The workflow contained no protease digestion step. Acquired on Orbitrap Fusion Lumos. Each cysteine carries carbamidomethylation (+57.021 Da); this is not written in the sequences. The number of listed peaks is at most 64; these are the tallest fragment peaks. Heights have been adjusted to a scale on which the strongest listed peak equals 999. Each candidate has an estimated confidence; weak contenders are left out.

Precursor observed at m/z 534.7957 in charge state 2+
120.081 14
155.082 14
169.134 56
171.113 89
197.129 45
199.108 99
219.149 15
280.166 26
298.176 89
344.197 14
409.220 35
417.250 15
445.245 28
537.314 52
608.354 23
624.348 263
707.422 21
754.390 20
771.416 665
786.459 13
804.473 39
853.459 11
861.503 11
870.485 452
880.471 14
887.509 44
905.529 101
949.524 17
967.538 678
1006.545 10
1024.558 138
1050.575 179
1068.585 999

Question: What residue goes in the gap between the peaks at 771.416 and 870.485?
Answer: Delta = 99.069; match: valine (V) (residue mass 99.068).

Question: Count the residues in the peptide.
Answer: Its length is 9 residues.

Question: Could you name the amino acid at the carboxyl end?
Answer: Tyrosine (Y)

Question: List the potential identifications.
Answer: {"TPVFSKARY": "99%"}

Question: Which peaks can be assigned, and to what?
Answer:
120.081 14 imm. F
155.082 14 n/a
169.134 56 internal-PV-CO
171.113 89 a(2)
197.129 45 internal-PV
199.108 99 b(2)
219.149 15 n/a
280.166 26 b(3)-H2O
298.176 89 b(3)
344.197 14 internal-PVF
409.220 35 y(3)
417.250 15 a(4)
445.245 28 b(4)
537.314 52 y(4)
608.354 23 n/a
624.348 263 y(5)
707.422 21 n/a
754.390 20 y(6)-NH3
771.416 665 y(6)
786.459 13 n/a
804.473 39 n/a
853.459 11 y(7)-NH3
861.503 11 n/a
870.485 452 y(7)
880.471 14 n/a
887.509 44 b(8)
905.529 101 n/a
949.524 17 y(8)-H2O
967.538 678 y(8)
1006.545 10 n/a
1024.558 138 n/a
1050.575 179 n/a
1068.585 999 p

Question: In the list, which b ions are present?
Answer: b2, b3, b4 and b8.